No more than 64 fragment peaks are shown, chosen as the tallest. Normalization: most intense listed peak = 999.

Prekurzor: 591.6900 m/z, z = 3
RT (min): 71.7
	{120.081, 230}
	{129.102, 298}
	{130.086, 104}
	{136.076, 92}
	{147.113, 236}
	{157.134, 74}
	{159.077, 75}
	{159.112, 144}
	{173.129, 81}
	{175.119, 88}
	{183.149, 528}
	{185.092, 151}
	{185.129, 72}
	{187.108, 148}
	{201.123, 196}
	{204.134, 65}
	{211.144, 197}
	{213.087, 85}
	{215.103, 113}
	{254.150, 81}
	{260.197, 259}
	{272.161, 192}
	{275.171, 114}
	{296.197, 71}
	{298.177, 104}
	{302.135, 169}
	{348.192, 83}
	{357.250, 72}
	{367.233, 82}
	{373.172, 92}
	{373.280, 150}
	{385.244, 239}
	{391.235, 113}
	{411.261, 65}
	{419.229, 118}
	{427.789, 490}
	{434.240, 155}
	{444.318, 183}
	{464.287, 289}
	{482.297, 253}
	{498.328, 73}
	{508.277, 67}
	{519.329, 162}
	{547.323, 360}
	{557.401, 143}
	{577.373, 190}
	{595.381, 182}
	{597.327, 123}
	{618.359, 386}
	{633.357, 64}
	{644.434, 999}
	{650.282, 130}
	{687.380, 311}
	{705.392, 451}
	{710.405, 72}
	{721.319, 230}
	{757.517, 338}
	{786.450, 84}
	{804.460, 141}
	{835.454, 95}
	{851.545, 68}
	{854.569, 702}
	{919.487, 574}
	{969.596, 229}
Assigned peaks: y1+ (147.113), y2+ (260.197), y3+ (373.280), y4+ (444.318), y5+ (557.401), y6+ (644.434), y7+ (757.517), y8+ (854.569), y8++ (427.789), y9+ (969.596), b4+ (434.240), b5+ (547.323), b6+ (618.359), b7+ (705.392), b8+ (804.460), b9+ (919.487), y1-H2O+ (129.102), y1-NH3+ (130.086), b7-H2O+ (687.380), b8-H2O+ (786.450), a5+ (519.329), internal-IA-CO (157.134), internal-AS (159.077), internal-SV-CO (159.112), internal-IS-CO (173.129), internal-PI-CO (183.149), internal-DP-CO (185.092), internal-IA (185.129), internal-SV (187.108), internal-IS (201.123), internal-PI (211.144), internal-DP (213.087), internal-VD (215.103), internal-IAS-H2O (254.150), internal-IAS (272.161), internal-PIS (298.177), internal-SVD (302.135), internal-SFI (348.192), internal-ASVD (373.172), internal-ISLA (385.244), internal-PISL (411.261), internal-ASFI (419.229), internal-PISLA (482.297), internal-PISLAI (595.381), imm(F) (120.081)
Top hit: KASFIASVDPISLAILK
Conf.: 0.99
Modifications: none; Monoisotopic mass: 1772.0448 Da; Mass error: +1.9 ppm; Share of listed intensity explained: 83%; Bond coverage: 13 of 16; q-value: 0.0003; Neutral mass: 1772.048 Da

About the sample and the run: The protein sample was treated with trypsin for digestion. Which instrument and fragmentation? Orbitrap Exploris 480 and HCD.